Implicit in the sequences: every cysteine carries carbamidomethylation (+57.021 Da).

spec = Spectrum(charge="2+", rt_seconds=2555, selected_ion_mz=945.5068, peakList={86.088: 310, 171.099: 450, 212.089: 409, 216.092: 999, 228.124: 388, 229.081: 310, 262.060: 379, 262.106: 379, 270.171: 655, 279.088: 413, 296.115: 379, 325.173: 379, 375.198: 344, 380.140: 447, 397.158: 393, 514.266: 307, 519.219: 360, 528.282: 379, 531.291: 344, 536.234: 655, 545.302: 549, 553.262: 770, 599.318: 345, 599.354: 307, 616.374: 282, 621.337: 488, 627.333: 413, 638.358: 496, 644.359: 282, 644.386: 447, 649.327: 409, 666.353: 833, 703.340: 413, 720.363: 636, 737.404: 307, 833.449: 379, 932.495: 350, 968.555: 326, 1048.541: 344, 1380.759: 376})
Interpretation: VAVFNLPNLNNLAITNY
Est. probability: 75%
Alternative assignments: something unlisted (prob. 25%)
Observed mass: 1888.999 Da
Peak labels: y3-NH3 380.14, b5-NH3 514.27, b5 531.29, b6 644.39, b9 968.56, b13 1380.76

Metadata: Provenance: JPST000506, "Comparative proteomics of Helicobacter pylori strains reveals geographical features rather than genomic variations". Conditions of this sample: organism: Helicobacter pylori. Proteins were subjected to digestion with trypsin.